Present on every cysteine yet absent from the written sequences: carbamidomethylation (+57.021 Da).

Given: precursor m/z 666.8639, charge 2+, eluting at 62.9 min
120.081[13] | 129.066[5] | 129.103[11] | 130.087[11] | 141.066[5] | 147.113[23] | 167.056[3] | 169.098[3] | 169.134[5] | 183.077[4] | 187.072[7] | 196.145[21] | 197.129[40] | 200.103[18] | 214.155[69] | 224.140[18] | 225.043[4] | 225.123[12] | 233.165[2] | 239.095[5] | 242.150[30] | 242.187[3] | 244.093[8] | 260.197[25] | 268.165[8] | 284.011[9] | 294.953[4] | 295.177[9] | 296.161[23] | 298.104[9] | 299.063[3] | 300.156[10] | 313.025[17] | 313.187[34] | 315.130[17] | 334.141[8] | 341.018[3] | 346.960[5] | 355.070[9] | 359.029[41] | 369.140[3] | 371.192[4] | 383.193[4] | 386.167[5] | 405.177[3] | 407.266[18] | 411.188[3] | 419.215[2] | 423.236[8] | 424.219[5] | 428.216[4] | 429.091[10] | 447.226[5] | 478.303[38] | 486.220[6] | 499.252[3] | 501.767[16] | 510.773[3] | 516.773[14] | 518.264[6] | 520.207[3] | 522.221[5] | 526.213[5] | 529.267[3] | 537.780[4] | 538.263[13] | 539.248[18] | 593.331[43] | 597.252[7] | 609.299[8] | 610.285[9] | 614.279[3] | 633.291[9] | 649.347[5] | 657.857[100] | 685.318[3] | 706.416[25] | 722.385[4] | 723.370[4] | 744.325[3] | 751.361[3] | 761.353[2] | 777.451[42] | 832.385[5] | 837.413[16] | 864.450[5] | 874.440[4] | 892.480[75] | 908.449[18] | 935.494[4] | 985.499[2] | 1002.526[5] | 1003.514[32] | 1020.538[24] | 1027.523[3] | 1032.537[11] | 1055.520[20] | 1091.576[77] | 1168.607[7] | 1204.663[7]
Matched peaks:
147.113: y1
260.197: y2
407.266: y3
478.303: y4
593.331: y5
706.416: y6
777.451: y7
892.480: y8
1020.538: y9
510.773: y9++
1091.576: y10
1204.663: y11
242.150: b2
313.187: b3
129.103: y1-H2O
130.087: y1-NH3
242.187: y2-H2O
1002.526: y9-H2O
1003.514: y9-NH3
501.767: y9-H2O++
537.780: y10-NH3++
224.140: b2-H2O
225.123: b2-NH3
295.177: b3-H2O
296.161: b3-NH3
423.236: b4-H2O
424.219: b4-NH3
538.263: b5-H2O
539.248: b5-NH3
609.299: b6-H2O
610.285: b6-NH3
722.385: b7-H2O
723.370: b7-NH3
837.413: b8-H2O
908.449: b9-H2O
1055.520: b10-H2O
1168.607: b11-H2O
214.155: a2
657.857: precursor-H2O++
187.072: internal DA
200.103: internal AQ
244.093: internal QD
300.156: internal DAI
315.130: internal AQD
334.141: internal DAF
371.192: internal AIDA
386.167: internal AQDA
428.216: internal LAQD
447.226: internal IDAF
120.081: F immonium
Plausible peptides:
  QLAQDAIDAFLK (secure)
Chemical formula: C60H97N15O19
Calculated monoisotopic mass: 1331.7085 Da
Bond coverage: 11 of 11
Source protein: S-adenosylmethionine sensor upstream of mTORC1 (SAMTOR, Q1RMZ1)
Residues whose order the peaks leave open: none

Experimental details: Source organism: Homo sapiens. Peptide fragmentation: HCD.